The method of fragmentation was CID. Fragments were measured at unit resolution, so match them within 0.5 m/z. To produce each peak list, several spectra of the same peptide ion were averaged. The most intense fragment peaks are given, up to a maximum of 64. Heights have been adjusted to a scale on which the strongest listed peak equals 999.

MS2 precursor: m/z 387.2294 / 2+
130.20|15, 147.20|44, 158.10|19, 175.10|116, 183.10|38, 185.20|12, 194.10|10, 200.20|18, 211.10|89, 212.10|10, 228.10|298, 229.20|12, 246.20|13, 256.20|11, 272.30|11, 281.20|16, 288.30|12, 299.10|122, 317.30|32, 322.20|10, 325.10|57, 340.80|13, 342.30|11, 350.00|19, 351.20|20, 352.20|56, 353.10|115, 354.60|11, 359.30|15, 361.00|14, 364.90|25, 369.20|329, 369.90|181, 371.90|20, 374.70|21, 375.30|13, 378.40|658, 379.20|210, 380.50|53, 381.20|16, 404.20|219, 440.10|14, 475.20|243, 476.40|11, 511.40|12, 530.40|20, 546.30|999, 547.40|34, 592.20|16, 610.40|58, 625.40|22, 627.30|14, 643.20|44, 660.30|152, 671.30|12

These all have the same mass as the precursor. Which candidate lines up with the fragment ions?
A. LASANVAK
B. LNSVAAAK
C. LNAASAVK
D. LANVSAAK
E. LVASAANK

LNAASAVK, listed as C. How many b and y ions does each candidate match? 6 for A, 5 for B, 11 for C, 6 for D and 4 for E.

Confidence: almost certain, 99%
What each peak is: 147.20 is y1, 211.10 is b2-NH3, 228.10 is b2, 299.10 is b3, 317.30 is y3, 352.20 is b4-H2O, 353.10 is b4-NH3, 378.40 is parent-H2O(2+), 404.20 is y4, 475.20 is y5, 476.40 is y5 isotope, 546.30 is y6, 547.40 is y6 isotope, 610.40 is b7-NH3, 643.20 is y7-NH3, 660.30 is y7